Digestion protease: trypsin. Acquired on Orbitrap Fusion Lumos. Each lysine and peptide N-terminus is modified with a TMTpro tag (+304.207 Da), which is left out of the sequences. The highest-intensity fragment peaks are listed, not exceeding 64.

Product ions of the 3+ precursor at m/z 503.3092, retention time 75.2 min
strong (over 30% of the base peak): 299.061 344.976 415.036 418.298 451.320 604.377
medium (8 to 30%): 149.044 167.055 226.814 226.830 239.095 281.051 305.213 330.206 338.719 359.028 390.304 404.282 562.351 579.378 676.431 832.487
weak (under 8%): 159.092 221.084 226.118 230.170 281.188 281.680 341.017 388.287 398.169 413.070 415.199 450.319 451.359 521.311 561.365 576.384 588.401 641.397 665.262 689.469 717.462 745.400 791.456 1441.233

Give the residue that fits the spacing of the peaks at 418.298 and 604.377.
The spacing comes out at 186.079. That corresponds to tryptophan (W), residue mass 186.079.

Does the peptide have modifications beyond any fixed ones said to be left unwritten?
No, nothing to report.

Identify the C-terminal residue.
That is lysine (K).

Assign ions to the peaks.
451.32 = y1 +K; 579.38 = y2 +Q; 676.43 = y3 +P; 338.72 = y3²⁺; 791.46 = y4 +D; 418.30 = b1 +I; 604.38 = b2 +W; 717.46 = b3 +L; 832.49 = b4 +D; 561.37 = y2-H2O; 562.35 = y2-NH3; 281.68 = y2-NH3²⁺; 330.21 = y3-NH3²⁺; 390.30 = a1; 576.38 = a2; 689.47 = a3; 226.12 = internal PQ; 415.20 = internal WLD; 159.09 = imm W; 305.21 = intact tag

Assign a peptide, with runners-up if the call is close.
IWLDPQK
Confidence: 99%
Runners-up: none in contention

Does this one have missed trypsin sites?
It has none.